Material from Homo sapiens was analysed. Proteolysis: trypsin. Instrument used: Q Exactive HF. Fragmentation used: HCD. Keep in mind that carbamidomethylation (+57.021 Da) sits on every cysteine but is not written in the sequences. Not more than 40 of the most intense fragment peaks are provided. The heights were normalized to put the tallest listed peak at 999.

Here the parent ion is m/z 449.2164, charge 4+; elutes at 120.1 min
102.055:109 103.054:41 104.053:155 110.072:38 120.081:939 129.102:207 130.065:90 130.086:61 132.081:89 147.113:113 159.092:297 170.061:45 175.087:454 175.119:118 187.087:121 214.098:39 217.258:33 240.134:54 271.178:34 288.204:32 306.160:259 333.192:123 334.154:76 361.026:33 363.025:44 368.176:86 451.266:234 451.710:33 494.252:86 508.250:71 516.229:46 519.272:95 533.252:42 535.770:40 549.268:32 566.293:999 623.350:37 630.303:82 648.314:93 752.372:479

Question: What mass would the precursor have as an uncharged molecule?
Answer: 1792.836 Da, from (m/z − 1.00728) × 4.

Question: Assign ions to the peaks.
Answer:
imm. E 102.055
imm. M 104.053
y(1)-H2O+ 129.102
y(1)-NH3+ 130.086
y(1)+ 147.113
imm. W 159.092
b(2)-H2O+ 240.134
y(2)+ 333.192
b(7)++ 451.710
b(8)++ 508.250
b(4)+ 516.229
y(3)+ 519.272
y(4)-H2O+ 630.303
y(4)+ 648.314

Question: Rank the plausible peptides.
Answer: KEEEKEELMEWWK
Match probability: 0.99
Alternative assignments: nothing close